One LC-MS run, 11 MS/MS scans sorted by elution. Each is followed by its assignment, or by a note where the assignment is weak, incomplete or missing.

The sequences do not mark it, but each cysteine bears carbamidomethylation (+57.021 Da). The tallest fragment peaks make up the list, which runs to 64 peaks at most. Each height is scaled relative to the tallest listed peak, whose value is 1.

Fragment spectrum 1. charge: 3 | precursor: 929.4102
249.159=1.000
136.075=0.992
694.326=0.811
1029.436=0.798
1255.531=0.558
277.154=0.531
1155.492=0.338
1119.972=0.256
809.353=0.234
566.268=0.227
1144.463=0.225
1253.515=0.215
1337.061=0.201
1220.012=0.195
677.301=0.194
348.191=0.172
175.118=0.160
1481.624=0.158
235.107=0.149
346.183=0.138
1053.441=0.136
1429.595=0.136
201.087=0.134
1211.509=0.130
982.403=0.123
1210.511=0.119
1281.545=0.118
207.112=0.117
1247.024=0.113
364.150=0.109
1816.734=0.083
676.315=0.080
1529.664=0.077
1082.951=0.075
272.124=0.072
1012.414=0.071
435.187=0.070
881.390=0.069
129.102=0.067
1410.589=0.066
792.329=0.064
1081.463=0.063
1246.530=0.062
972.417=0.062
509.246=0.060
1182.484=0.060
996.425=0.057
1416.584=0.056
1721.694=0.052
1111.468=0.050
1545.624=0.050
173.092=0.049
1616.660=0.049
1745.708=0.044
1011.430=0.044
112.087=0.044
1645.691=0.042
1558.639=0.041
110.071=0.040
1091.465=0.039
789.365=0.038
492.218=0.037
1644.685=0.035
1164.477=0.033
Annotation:
ion	m/z
y1	175.118
y3	346.183
y4	509.246
y5	566.268
y6	694.326
y7	809.353
y8	972.417
y9	1029.436
y10	1144.463
y13	1429.595
y14	1558.639
y15	1721.694
y17^2	996.425
y18^2	1091.465
y19^2	1119.972
y20^2	1155.492
y21^2	1220.012
y22^2	1255.531
y23^2	1337.061
b2	277.154
b3	348.191
b13	1529.664
y4-NH3	492.218
y6-NH3	677.301
y7-NH3	792.329
y9-H2O	1011.430
y9-NH3	1012.414
y18-NH3^2	1082.951
y19-NH3^2	1111.468
y21-NH3^2	1211.509
y22-H2O^2	1246.530
y22-NH3^2	1247.024
a2	249.159
int AE-CO	173.092
int AE	201.087
int YA-CO	207.112
int YA	235.107
int AEA	272.124
int YAE	364.150
int YAEA	435.187
immonium R-NH3	112.087
immonium Y	136.075
Shortlist:
- IYAEAGW[+3.9949]NRYEGDLDGYDQGYGNR | 0.90
Intensity explained: 84%; Measured neutral mass: 2785.209 Da

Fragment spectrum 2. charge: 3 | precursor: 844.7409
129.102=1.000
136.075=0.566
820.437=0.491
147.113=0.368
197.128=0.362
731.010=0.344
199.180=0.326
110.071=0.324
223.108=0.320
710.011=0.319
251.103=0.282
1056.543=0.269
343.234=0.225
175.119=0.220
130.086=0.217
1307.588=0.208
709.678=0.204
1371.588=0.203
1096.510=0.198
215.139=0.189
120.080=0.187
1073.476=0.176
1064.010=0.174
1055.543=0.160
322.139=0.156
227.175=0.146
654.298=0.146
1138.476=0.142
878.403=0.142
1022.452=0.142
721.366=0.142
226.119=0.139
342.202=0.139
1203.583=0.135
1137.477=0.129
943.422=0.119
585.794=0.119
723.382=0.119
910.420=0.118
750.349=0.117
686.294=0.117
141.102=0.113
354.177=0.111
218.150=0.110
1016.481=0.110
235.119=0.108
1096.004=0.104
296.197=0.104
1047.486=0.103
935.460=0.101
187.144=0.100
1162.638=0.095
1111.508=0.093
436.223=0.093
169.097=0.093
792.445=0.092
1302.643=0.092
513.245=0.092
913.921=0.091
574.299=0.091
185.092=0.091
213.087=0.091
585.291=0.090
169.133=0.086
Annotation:
ion	m/z
y1	147.113
y2	218.150
y4	436.223
y7	750.349
y9	1022.452
y10	1137.477
y12	1371.588
y12^2	686.294
y18^2	1047.486
y19^2	1096.004
y19^3	731.010
b2	227.175
b3	342.202
y1-H2O	129.102
y1-NH3	130.086
y10-CH4SO	1073.476
y12-CH4SO	1307.588
y12-CH4SO^2	654.298
y19-CH4SO^2	1064.010
a2	199.180
int HEFV	513.245
int PPLHE	574.299
int PPLHEF	721.366
int PLHEFV	723.382
immonium H	110.071
immonium F	120.080
y19^2 iso1	1096.510
y10 iso1	1138.476
Shortlist:
- LLDPPLHEFVPHDE[+14.0157]EGQEAM[+15.9949]AK | 0.20
- LLDPPLHEFVPHDEE[+14.0157]GQEAM[+15.9949]AK | 0.20
Measured neutral mass: 2531.201 Da

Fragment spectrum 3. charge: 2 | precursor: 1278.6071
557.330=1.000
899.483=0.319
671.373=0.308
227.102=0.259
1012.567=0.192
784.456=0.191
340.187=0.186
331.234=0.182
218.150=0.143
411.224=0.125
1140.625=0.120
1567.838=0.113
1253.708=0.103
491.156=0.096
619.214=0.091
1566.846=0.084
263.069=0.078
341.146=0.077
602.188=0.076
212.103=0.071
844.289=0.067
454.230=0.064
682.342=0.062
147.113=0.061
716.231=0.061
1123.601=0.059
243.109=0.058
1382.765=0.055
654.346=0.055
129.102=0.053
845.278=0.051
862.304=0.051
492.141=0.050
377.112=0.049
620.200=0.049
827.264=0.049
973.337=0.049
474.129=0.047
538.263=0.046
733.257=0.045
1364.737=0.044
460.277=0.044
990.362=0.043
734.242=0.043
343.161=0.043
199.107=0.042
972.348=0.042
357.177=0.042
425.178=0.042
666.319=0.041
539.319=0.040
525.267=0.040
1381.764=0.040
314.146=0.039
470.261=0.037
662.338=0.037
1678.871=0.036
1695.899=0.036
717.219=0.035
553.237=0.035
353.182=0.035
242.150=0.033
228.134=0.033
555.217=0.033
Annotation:
ion	m/z
y1	147.113
y2	218.150
y3	331.234
y4	460.277
y5	557.330
y6	671.373
y7	784.456
y8	899.483
y9	1012.567
y10	1140.625
y11	1253.708
y12	1381.764
y14	1566.846
b2	263.069
b3	377.112
b4	491.156
b5	619.214
b6	734.242
b7	862.304
b8	990.362
y1-H2O	129.102
y5-H2O	539.319
y6-NH3	654.346
y10-NH3	1123.601
y12-NH3	1364.737
b4-NH3	474.129
b5-CH4SO	555.217
b5-NH3	602.188
b6-H2O	716.231
b6-NH3	717.219
b7-H2O	844.289
b7-NH3	845.278
b8-H2O	972.348
b8-NH3	973.337
int PE-CO	199.107
int NP	212.103
int PE	227.102
int LN	228.134
int QL	242.150
int NQ	243.109
int QQG	314.146
int PEI	340.187
int NPE	341.146
int DLN	343.161
int QID	357.177
int PEIA	411.224
int LNPE	454.230
int LQID	470.261
y12 iso1	1382.765
y14 iso1	1567.838
Shortlist:
- M[+15.9949]DNNQN[+0.9840]QQGQQLQIDLNPEIAK | 0.50
- M[+15.9949]DNN[+0.9840]QNQQGQQLQIDLNPEIAK | 0.20
- M[+15.9949]DNNQ[+0.9840]NQQGQQLQIDLNPEIAK | 0.15
- M[+15.9949]DNNQNQ[+0.9840]QGQQLQIDLNPEIAK | 0.10
Measured neutral mass: 2555.200 Da

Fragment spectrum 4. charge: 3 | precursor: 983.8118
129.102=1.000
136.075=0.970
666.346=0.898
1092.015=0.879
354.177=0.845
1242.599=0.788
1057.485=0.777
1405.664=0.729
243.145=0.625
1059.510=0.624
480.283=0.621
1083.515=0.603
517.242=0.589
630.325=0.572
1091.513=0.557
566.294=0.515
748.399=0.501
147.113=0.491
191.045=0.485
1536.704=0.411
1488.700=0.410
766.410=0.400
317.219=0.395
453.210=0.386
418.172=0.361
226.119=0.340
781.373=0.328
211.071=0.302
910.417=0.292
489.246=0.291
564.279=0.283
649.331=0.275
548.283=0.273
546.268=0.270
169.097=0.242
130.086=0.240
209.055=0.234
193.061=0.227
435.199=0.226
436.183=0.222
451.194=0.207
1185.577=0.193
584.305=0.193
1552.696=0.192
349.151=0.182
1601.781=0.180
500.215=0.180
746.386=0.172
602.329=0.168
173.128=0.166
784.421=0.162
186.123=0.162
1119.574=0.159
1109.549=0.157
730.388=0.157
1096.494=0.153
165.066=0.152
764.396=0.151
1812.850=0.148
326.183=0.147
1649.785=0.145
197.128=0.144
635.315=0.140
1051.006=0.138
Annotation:
ion	m/z
y1	147.113
y3	317.219
y4	480.283
y6	666.346
y7	781.373
y8	910.417
y9	1057.485
y10	1185.577
y11	1242.599
y12	1405.664
y13	1536.704
y14	1649.785
y15	1812.850
y19^2	1083.515
b5	584.305
b7	784.421
y1-H2O	129.102
y1-NH3	130.086
b2-H2O	211.071
b4-H2O	453.210
b5-H2O	566.294
b7-H2O	766.410
b11-H2O	1119.574
int PA	169.097
int GK	186.123
int VP	197.128
int PAG	226.119
int NK	243.145
int GQY	349.151
int PAGQ	354.177
int PAGQY	517.242
int PAGQYI	630.325
immonium Y	136.075
Shortlist:
- [+42.0106]-EGNKITVPAGQYIMYGKFEDGEYGIK | 0.90
Intensity explained: 63%; Measured neutral mass: 2948.414 Da

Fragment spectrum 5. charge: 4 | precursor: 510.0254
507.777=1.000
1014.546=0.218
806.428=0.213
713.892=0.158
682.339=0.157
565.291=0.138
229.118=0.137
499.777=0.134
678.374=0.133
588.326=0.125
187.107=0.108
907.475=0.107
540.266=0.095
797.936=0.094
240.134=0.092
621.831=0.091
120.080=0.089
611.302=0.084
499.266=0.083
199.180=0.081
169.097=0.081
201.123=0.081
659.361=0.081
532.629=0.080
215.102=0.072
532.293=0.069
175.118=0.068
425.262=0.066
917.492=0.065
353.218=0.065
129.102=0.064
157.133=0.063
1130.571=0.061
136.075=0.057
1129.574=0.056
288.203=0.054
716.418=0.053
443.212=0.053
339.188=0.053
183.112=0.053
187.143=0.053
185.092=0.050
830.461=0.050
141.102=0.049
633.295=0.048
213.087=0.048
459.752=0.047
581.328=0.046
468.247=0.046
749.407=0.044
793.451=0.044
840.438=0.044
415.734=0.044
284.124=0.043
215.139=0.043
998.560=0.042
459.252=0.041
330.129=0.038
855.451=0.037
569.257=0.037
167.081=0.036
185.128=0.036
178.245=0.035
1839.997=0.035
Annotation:
ion	m/z
y1	175.118
y2	288.203
y4	588.326
y5	716.418
y6	830.461
y6^2	415.734
y7	917.492
y7^2	459.252
y8	1014.546
y8^2	507.777
y9	1129.574
y9^2	565.291
y10^2	621.831
y11^2	678.374
y12^2	713.892
y13^2	749.407
y14^2	797.936
y14^3	532.293
y15^2	855.451
b2	229.118
b4	443.212
b5	540.266
b6	611.302
b7	682.339
y8-NH3^2	499.266
a2	201.123
int PA-CO	141.102
int AL-CO	157.133
int PS-H2O	167.081
int PA	169.097
int PS	185.092
int AL	185.128
int DV-CO	187.107
int DP	213.087
int DV	215.102
int PAA	240.134
int DPA	284.124
int DVD	330.129
int PAAL	353.218
int PAALLD	581.328
immonium F	120.080
y7^2 iso1	459.752
y14^3 iso1	532.629
y9 iso1	1130.571
Shortlist:
- IDVDPAALLDPSNKFH[+15.9949]LR | 0.50
Measured neutral mass: 2036.072 Da

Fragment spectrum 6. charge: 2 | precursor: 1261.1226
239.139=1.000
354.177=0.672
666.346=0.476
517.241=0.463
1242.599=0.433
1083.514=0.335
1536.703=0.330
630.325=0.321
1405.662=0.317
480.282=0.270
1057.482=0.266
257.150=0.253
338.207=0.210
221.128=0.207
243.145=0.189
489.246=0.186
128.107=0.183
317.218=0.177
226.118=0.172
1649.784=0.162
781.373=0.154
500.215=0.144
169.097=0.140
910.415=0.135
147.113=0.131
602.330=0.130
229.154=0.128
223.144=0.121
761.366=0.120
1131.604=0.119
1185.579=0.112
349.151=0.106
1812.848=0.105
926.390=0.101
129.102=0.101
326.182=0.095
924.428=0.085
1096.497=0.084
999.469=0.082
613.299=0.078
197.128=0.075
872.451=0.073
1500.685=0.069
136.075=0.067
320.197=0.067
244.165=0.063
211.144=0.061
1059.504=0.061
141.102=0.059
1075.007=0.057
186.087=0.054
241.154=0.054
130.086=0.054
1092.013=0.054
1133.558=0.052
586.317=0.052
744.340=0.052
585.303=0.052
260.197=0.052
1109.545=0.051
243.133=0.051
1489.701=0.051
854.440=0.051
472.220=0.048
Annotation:
ion	m/z
y1	147.113
y2	260.197
y3	317.218
y4	480.282
y6	666.346
y7	781.373
y8	910.415
y9	1057.482
y10	1185.579
y11	1242.599
y12	1405.662
y13	1536.703
y14	1649.784
y15	1812.848
y17^2	999.469
y19^2	1083.514
b2	257.150
b8	872.451
y1-H2O	129.102
y1-NH3	130.086
y19-NH3^2	1075.007
b2-H2O	239.139
b3-H2O	338.207
b8-H2O	854.440
a1	128.107
a2	229.154
int PA-CO	141.102
int PA	169.097
int GQ	186.087
int VP	197.128
int PAG	226.118
int GQY	349.151
int PAGQ	354.177
int PAGQY	517.241
int PAGQYI	630.325
immonium Y	136.075
Shortlist:
- [+42.0106]-ITVPAGQYIMYGKFEDGEYGIK | 0.70
Measured neutral mass: 2520.231 Da

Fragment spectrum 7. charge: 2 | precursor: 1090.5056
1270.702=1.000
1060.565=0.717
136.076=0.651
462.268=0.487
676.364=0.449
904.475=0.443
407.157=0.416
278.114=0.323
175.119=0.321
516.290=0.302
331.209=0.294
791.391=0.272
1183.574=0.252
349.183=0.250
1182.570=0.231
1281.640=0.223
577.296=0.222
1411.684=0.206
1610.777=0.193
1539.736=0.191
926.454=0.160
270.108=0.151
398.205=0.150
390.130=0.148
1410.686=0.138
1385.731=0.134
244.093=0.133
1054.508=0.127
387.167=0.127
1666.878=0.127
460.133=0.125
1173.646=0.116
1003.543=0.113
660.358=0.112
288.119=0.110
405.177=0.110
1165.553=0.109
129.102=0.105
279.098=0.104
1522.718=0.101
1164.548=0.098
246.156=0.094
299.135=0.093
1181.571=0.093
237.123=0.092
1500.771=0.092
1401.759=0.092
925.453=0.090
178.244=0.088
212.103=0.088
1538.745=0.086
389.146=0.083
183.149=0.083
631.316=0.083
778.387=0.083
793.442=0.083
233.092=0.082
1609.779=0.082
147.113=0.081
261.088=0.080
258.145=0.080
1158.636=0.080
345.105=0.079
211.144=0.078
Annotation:
ion	m/z
y1	175.119
y3	349.183
y4	462.268
y5	577.296
y6	676.364
y7	791.391
y8	904.475
y9	1003.543
y10	1060.565
y11	1173.646
y12	1270.702
y13	1385.731
b3	288.119
b3-H2O	270.108
int PI-CO	183.149
int PI	211.144
int YD	279.098
int DNN[+0.9840]	345.105
int DNN[+0.9840]D	460.133
immonium Y	136.076
Shortlist:
- EGTYDNN[+0.9840]DPIGVLDVDISSR | 0.85
- EGTYDN[+0.9840]NDPIGVLDVDISSR | 0.10
Intensity explained: 49%; Measured neutral mass: 2178.997 Da

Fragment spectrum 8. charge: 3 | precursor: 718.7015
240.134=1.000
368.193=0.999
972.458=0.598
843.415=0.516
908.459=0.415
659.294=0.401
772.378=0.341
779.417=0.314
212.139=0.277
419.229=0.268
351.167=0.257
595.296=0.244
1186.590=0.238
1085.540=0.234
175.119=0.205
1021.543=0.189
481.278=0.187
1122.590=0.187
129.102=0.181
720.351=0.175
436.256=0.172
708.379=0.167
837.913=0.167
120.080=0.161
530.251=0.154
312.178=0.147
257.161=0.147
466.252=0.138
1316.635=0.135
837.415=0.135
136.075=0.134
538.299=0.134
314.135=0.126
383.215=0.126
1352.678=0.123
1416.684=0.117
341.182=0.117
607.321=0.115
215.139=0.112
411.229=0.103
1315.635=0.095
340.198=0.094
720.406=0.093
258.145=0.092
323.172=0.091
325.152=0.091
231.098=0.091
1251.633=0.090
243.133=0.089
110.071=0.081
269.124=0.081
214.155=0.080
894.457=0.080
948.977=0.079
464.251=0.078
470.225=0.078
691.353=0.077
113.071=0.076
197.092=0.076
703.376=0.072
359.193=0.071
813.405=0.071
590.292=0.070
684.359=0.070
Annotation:
ion	m/z
y1	175.119
y2	312.178
y3	383.215
y4	530.251
y5	659.294
y6	772.378
y7	843.415
y8	972.458
y9	1085.540
y10	1186.590
y11	1315.635
y12	1416.684
y15^2	837.415
b2	240.134
b3	368.193
b4	481.278
b5	538.299
y4-CH4SO	466.252
y5-CH4SO	595.296
y6-CH4SO	708.379
y7-CH4SO	779.417
y8-CH4SO	908.459
y9-CH4SO	1021.543
y10-CH4SO	1122.590
y11-CH4SO	1251.633
y12-CH4SO	1352.678
y17-H2O^2	948.977
b3-NH3	351.167
b4-NH3	464.251
b6-H2O	607.321
b7-H2O	720.406
a2	212.139
a3	340.198
int LT	215.139
int TE	231.098
int LE	243.133
int IGS	258.145
int GSLT	359.193
immonium H	110.071
y15^2 iso1	837.913
y11 iso1	1316.635
Shortlist:
- [+26.0157]-VNQIGSLTETLEAIEM[+15.9949]AHR | 0.85
Intensity explained: 78%; Measured neutral mass: 2153.083 Da

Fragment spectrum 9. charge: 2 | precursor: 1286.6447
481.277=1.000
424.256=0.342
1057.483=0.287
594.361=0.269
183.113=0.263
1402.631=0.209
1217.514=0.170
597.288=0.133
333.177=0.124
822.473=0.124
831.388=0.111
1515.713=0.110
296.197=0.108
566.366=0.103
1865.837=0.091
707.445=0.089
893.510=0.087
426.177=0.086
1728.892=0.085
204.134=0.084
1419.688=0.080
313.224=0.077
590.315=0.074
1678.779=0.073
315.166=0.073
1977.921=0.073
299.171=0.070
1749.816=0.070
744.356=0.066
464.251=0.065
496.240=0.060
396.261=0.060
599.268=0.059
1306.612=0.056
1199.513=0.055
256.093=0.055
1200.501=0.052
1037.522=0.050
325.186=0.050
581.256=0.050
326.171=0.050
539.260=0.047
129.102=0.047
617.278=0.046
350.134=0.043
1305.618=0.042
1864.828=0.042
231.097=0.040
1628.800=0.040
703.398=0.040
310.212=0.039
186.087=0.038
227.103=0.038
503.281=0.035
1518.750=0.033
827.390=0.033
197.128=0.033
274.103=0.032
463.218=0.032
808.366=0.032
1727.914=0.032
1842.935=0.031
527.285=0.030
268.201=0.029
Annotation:
ion	m/z
y3	333.177
y5	503.281
y6	590.315
y7	703.398
y12	1306.612
y13	1419.688
y14	1518.750
y16	1728.892
y17	1842.935
b3	274.103
b6	617.278
y1-H2O	129.102
y3-H2O	315.166
b3-H2O	256.093
b6-H2O	599.268
b10-NH3	1037.522
Shortlist:
- DASLTEINPLVITEQ[+0.9840]DELSAVDAK | 0.80
Measured neutral mass: 2571.275 Da

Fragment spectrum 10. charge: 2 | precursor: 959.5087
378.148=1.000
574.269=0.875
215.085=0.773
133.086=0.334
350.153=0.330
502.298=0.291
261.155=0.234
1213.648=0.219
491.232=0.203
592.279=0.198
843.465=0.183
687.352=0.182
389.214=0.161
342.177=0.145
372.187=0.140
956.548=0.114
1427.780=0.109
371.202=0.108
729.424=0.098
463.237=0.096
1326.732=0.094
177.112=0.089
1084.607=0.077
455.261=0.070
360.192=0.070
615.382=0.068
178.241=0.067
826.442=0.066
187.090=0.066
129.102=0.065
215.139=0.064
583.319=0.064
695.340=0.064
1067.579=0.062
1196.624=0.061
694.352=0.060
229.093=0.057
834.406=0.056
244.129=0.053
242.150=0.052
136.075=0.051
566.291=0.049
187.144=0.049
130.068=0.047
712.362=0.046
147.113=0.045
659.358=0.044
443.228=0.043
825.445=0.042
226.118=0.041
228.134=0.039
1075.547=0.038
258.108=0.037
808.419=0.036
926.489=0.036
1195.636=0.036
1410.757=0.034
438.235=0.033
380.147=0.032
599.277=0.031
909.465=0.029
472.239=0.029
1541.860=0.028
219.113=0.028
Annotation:
ion	m/z
y1	147.113
y2	261.155
y3	389.214
y4	502.298
y5	615.382
y6	729.424
y7	843.465
y8	956.548
y9	1084.607
y10	1213.648
y11	1326.732
y12	1427.780
b2	215.085
b3	378.148
b4	491.232
b5	592.279
b7	834.406
b9	1075.547
y1-H2O	129.102
y2-NH3	244.129
y3-H2O	371.202
y3-NH3	372.187
y7-NH3	826.442
y9-NH3	1067.579
y10-H2O	1195.636
y10-NH3	1196.624
y12-NH3	1410.757
b5-H2O	574.269
b6-H2O	687.352
a1	130.068
a2	187.090
a3	350.153
a4	463.237
int LT-CO	187.144
int LT	215.139
int IN	228.134
int NN	229.093
int QI	242.150
int EQ	258.108
int INN	342.177
int INNI	455.261
int TIEQ	472.239
immonium Y	136.075
Shortlist:
- [+26.0157]-MGYLTIEQINNILQNK | 0.90
Intensity explained: 84%; Measured neutral mass: 1917.003 Da

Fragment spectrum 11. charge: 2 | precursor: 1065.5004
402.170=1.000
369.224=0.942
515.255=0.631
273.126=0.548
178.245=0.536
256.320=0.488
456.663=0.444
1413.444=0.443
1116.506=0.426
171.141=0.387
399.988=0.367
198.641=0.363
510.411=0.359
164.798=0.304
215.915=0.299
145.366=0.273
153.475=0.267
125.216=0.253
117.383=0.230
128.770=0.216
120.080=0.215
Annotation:
ion	m/z
y3	369.224
b2	273.126
b3	402.170
b4	515.255
Shortlist:
- [+26.0157]-VM[+15.9949]ELMDTVDEWIQEPPR | 0.30
Measured neutral mass: 2128.986 Da

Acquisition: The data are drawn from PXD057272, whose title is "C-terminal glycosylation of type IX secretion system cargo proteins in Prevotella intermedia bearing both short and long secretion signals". Sample from Prevotella intermedia ATCC 25611 = DSM 20706. Anaerobic culture 24 h; membrane, vesicle and culture fluid fractions; partial TFMS deglycosylation; SDS-PAGE into 12 gel segments, in-gel trypsin digestion; nanoLC-MS/MS on Orbitrap Fusion Lumos with FAIMS (-25/-45 V), HCD and targeted CID. Sample details: strain: ATCC 25611; medium: brain-heart infusion and tryptic soy broth with hemin, vitamin K and cysteine; time: 24 h growth. Enzymatic digestion was performed using trypsin. The measurements were made on Orbitrap Fusion Lumos.